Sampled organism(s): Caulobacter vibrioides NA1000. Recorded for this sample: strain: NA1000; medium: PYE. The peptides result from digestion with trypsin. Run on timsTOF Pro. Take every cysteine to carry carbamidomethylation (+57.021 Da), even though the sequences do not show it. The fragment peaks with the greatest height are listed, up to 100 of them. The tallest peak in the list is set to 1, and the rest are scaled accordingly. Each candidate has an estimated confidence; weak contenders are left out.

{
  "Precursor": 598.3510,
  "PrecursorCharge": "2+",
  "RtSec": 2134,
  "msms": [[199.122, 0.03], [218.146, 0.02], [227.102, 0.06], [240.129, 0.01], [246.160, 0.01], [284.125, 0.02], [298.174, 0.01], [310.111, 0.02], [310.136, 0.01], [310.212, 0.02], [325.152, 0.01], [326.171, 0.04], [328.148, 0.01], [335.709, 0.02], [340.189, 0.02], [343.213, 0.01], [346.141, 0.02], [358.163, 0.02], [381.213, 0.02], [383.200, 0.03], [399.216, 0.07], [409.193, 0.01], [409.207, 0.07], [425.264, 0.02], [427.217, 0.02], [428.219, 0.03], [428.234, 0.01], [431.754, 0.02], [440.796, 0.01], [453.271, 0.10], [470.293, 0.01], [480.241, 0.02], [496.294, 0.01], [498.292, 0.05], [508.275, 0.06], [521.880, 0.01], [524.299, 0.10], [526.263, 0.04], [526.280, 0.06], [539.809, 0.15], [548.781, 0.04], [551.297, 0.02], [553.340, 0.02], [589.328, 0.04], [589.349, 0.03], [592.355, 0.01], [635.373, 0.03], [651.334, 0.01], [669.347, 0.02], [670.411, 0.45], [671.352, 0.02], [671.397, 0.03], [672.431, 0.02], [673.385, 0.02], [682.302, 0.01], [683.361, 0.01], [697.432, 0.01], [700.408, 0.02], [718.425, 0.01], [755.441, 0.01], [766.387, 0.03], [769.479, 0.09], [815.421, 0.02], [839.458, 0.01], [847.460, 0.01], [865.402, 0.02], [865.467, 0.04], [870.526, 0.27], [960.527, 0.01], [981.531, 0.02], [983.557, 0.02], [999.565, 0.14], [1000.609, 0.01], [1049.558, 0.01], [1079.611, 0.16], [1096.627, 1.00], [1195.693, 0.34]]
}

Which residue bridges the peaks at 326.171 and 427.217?
Here the gap is 101.046, a match for threonine (T) with its residue mass of 101.048.

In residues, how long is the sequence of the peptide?
The peptide is 11 residues long.

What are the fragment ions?
y2+ +AK (218.146), y6+ (670.411), y6++ (335.709), y7+ +V (769.479), y8+ +T (870.526), y9+ +E (999.565), y10+ +P (1096.627), b3+ +VPE (326.171), b4+ +T (427.217), b5+ +V (526.280), b8+ +PLE (865.467), y10-NH3+ (1079.611), y10-H2O++ (539.809), b4-H2O+ (409.207), b5-H2O+ (508.275), b8-H2O+ (847.460), b9-H2O+ (960.527), a3+ (298.174), a5+ (498.292), precursor-H2O++ (589.349), precursor+ (1195.693), internal PE (227.102), internal PET-H2O (310.136), internal VPL (310.212), internal PET (328.148), internal PLEI (453.271)

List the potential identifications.
VPETVPLEIAK
ID confidence: 99%
Other candidates: none found

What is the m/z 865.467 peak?
The signal at m/z 865.467 corresponds to b8+, namely the first 8 residues (VPETVPLE), charge 1+.

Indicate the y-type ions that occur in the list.
y2, y6, y7, y8, y9 and y10.

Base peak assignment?
The peak at m/z 1096.627 is assigned to y10+, which represents the last 10 residues (PETVPLEIAK), charge 1+.

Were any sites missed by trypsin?
There are none.